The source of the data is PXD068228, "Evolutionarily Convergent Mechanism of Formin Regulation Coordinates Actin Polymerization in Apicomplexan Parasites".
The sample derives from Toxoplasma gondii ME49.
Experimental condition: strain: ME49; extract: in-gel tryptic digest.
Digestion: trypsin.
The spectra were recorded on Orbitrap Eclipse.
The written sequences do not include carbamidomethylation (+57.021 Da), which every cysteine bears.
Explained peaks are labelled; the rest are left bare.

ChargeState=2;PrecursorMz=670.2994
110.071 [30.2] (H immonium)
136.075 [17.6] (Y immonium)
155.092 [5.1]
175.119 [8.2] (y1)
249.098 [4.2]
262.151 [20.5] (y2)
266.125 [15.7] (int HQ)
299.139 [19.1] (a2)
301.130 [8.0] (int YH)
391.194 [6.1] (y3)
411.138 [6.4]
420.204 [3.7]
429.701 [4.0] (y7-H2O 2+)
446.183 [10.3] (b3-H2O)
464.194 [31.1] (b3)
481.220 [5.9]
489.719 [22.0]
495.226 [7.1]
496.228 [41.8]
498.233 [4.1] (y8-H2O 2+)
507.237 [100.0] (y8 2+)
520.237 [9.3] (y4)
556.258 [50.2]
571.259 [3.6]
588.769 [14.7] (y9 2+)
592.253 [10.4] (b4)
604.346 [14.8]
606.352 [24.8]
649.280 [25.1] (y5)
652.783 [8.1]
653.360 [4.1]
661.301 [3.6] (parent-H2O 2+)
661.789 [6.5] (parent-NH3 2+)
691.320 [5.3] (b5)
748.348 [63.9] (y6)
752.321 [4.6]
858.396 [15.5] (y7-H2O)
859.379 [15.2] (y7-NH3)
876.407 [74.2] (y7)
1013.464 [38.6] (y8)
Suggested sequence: YYHQVEEESR, 99%
Molecular formula: C58H82N16O21 | Calculated monoisotopic mass: 1338.5840 Da | Precursor error: +0.2 ppm | Share of listed intensity explained: 73% | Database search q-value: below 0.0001 | Residues whose order the peaks leave open: none